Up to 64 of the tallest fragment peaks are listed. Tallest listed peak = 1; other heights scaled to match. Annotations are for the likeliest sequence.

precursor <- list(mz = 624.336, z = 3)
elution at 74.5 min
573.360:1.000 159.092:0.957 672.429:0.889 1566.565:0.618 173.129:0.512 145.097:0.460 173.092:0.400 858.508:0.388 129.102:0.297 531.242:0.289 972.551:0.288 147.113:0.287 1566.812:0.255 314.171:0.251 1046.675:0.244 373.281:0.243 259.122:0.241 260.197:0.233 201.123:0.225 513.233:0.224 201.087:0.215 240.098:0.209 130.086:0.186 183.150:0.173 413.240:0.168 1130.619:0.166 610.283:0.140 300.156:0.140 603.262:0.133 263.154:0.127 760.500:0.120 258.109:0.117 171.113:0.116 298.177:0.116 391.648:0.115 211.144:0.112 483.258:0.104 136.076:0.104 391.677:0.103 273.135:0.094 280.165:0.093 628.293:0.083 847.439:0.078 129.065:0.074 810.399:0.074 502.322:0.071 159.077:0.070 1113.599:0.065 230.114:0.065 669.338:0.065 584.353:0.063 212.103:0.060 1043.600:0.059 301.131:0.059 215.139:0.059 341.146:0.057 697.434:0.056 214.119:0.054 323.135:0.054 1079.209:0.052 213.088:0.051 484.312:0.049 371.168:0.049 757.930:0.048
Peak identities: 129.10 is y1-H2O | 130.09 is y1-NH3 | 145.10 is a2 | 147.11 is y1 | 159.08 is int(SA) | 159.09 is immonium W | 171.11 is int(VA) | 173.09 is b2 | 173.13 is int(LS-CO) | 183.15 is int(PL-CO) | 201.09 is int(AE) | 201.12 is int(LS) | 211.14 is int(PL) | 212.10 is int(QT-H2O) | 230.11 is int(QT) | 240.10 is int(EQ-H2O) | 258.11 is int(EQ) | 260.20 is y2 | 273.14 is int(NW-CO) | 280.17 is int(PLS-H2O) | 298.18 is int(PLS) | 300.16 is int(VAE) | 301.13 is int(NW) | 314.17 is int(AEL) | 373.28 is y3 | 413.24 is int(VAEL) | 483.26 is int(PLSAN) | 484.31 is y4-H2O | 502.32 is y4 | 513.23 is b5-H2O | 531.24 is b5 | 573.36 is y5 | 610.28 is b6-H2O | 628.29 is b6 | 669.34 is int(PLSANW) | 672.43 is y6 | 810.40 is b8-H2O | 858.51 is y7 | 972.55 is y8 | 1113.60 is y10-NH3 | 1130.62 is y10
Candidate sequences:
1. TAEQTPLSANWVAELIK	0.99
PTMs: none
Chemical formula: C84H135N21O27
Theoretical neutral mass: 1869.9836 Da
Bond coverage: 12 of 16
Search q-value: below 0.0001
Protein match: Putative aldehyde dehydrogenase (G4VN20)
Residues: 212-228
Species: Schistosoma mansoni
Observed mass: 1869.986 Da

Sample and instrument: The sample originates from Schistosoma mansoni. Protease used: trypsin.